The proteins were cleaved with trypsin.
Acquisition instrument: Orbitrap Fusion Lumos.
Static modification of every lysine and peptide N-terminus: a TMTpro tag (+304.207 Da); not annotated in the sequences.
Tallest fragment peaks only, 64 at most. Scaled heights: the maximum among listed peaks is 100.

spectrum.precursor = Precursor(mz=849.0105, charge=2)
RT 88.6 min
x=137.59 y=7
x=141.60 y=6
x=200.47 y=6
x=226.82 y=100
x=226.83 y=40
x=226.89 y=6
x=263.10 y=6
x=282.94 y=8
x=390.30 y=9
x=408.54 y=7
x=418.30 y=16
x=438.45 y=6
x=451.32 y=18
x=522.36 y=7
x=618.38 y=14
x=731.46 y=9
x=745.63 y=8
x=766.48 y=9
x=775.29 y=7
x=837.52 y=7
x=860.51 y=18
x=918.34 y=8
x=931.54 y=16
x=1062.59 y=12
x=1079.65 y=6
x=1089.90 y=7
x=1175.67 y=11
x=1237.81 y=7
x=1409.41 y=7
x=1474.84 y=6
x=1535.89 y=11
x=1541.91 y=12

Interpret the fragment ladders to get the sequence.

Taking the precursor at m/z 849.0105 with its charge of 2+, we get a neutral mass of 1696.006 Da.

y series (read from the C-terminus; start 19.018, water plus a proton):
y1 451.32: +432.30 = K(+304.21)
y2 522.36: +71.04 = A
y4 766.48: +244.12 = a gap (could be F + P, or L/I + M, in either order)
y5 837.52: +71.04 = A
y7 1079.65: +242.13 = a gap (could be E + L/I, in either order)
What is left from the last y ion to MH+: 617.36 = a stretch of undetermined residues

Stepping through the b ions from the N-terminus, beginning from a proton (1.007):
b1 418.30: +417.29 = L/I with the terminal +304.21
b3 618.38: +200.08 = a gap (could be A + E, or C + P, in either order)
b4 731.46: +113.08 = L/I
b5 860.51: +129.05 = E
b6 931.54: +71.03 = A
b7 1062.59: +131.05 = M
b8 1175.67: +113.08 = L/I
From the last b ion to the whole peptide (MH+, less water): 503.33 = a gap (could be A + K(+304.21), in either order)

Partial sequence: L[gap 200.08]LEAMLAK. I and L are not distinguished.

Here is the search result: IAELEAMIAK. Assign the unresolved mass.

- AE: calculated 200.080, observed 200.08
Peptide mass: 1696.009 Da (calculated).

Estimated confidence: 99%
Fragment matches: 451.32: y1; 522.36: y2; 766.48: y4; 837.52: y5; 1079.65: y7; 418.30: b1; 618.38: b3; 731.46: b4; 860.51: b5; 931.54: b6; 1062.59: b7; 1175.67: b8; 390.30: a1